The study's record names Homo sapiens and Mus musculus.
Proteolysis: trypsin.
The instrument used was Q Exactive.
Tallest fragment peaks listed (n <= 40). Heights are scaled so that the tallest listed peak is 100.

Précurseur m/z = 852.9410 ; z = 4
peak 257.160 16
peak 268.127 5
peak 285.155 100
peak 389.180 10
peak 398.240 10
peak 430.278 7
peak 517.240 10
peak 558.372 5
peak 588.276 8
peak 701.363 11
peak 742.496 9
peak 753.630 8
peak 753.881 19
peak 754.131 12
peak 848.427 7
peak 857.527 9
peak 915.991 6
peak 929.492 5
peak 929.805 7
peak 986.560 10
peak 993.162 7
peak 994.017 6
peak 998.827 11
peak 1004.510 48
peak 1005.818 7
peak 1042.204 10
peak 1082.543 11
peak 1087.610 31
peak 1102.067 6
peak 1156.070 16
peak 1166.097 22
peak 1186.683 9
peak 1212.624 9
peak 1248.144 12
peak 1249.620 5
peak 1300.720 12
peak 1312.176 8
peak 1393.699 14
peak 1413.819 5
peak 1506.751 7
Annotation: {"a_3": 257.160, "b_3-17": 268.127, "b_3": 285.155, "internal PQY": 389.180, "b_4": 398.240, "y_4": 430.278, "internal PQYQ": 517.240, "y_5": 558.372, "internal PQYQA": 588.276, "internal PQYQAL": 701.363, "y_7": 742.496, "parent-18^4": 848.427, "y_8": 857.527, "y_16^2": 915.991, "y_9": 986.560, "y_26^3": 1004.510, "y_27^3": 1042.204, "y_19^2": 1082.543, "y_10": 1087.610, "y_20^2": 1156.070, "y_11": 1186.683, "y_21^2": 1212.624, "y_22^2": 1248.144, "y_12": 1300.720, "y_23^2": 1312.176, "y_24^2": 1393.699, "y_13": 1413.819}
Plausible peptides:
1. NAVIPQYQALFSMDKC(+57.02)ELNVTEDALKAIAR - very strong
Modified residues: carbamidomethylation on C16; Elemental formula: C149H242N40O47S2; Calculated monoisotopic mass: 3407.7217 Da; Matched intensity: 77%; Backbone bonds with an ion: 18 of 29; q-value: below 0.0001